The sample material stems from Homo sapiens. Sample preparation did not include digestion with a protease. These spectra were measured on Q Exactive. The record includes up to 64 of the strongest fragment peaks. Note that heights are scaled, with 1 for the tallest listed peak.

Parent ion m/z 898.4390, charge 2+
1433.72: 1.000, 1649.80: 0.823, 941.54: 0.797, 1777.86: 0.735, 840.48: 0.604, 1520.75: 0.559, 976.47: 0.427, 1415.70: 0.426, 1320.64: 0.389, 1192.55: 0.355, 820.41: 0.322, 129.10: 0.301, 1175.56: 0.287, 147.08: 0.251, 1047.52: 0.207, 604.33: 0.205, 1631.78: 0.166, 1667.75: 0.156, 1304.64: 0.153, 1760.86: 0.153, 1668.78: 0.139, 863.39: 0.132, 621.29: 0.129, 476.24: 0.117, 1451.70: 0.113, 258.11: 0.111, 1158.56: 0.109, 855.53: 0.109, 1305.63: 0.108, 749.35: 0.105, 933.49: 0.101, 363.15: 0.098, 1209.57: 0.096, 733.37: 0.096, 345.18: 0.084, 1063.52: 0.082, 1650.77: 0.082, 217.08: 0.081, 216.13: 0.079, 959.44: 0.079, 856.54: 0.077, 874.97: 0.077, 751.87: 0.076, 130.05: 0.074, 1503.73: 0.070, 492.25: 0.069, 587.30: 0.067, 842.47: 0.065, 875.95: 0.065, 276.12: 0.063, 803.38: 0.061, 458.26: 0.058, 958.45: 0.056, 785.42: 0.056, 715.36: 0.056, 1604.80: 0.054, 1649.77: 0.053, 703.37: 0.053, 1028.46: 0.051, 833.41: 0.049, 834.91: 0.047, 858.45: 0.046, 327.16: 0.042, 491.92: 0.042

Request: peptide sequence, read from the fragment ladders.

Precursor m/z 898.4390, charge 2+, neutral mass 1794.863 Da.

Series: y; read from: C-terminus; start: water plus a proton (19.018):
y1 147.08: +128.06 = Q
y2 276.12: +129.04 = E
y3 363.15: +87.03 = S
y4 476.24: +113.09 = L/I
y5 604.33: +128.09 = K
y6 733.37: +129.04 = E
y7 820.41: +87.04 = S
y8 933.49: +113.08 = L/I
y9 1047.52: +114.03 = N
y? 1451.70: +404.18 = a gap of unknown composition
Remaining mass between the last y ion and MH+: 344.17 = a gap of unknown composition

From the N-terminus, the b series, with one proton (1.007) as its origin:
b2 216.13: +215.12 = a mass that would fit K + S
b3 345.18: +129.05 = E
b4 492.25: +147.07 = F
b5 621.29: +129.04 = E
b6 749.35: +128.06 = Q
b7 863.39: +114.04 = N
b8 976.47: +113.08 = L/I
b9 1063.52: +87.05 = S
b10 1192.55: +129.03 = E
b11 1320.64: +128.09 = K
b12 1433.72: +113.08 = L/I
b13 1520.75: +87.03 = S
b14 1649.80: +129.05 = E
From the final b ion to the whole peptide (MH+ minus water): 128.06 = Q

So far the sequence reads [gap 215.12]EFEQNLSEKLSEQ, with masses in place of the unread parts. L stands for leucine or isoleucine, which have the same mass.

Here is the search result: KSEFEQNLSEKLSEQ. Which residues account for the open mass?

215.12 = KS (calculated 215.127)
Its calculated mass is 1794.864 Da, and the precursor gives 1794.863.

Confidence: very strong
Marked peaks: 130.05: y1-17; 147.08: y1; 216.13: b2; 217.08: int(SE); 258.11: y2-18; 276.12: y2; 327.16: b3-18; 345.18: b3; 363.15: y3; 458.26: int(LSEK); 476.24: y4; 492.25: b4; 587.30: y5-17; 604.33: y5; 621.29: b5; 715.36: y6-18; 733.37: y6; 749.35: b6; 751.87: b13-18^2+; 803.38: y7-17; 820.41: y7; 863.39: b7; 933.49: y8; 959.44: b8-17; 976.47: b8; 1047.52: y9; 1063.52: b9; 1158.56: y10-17; 1192.55: b10; 1304.64: y11; 1320.64: b11; 1415.70: b12-18; 1433.72: b12; 1451.70: y12; 1503.73: b13-17; 1520.75: b13; 1631.78: b14-18; 1649.77: y14-18; 1649.80: b14; 1650.77: y14-17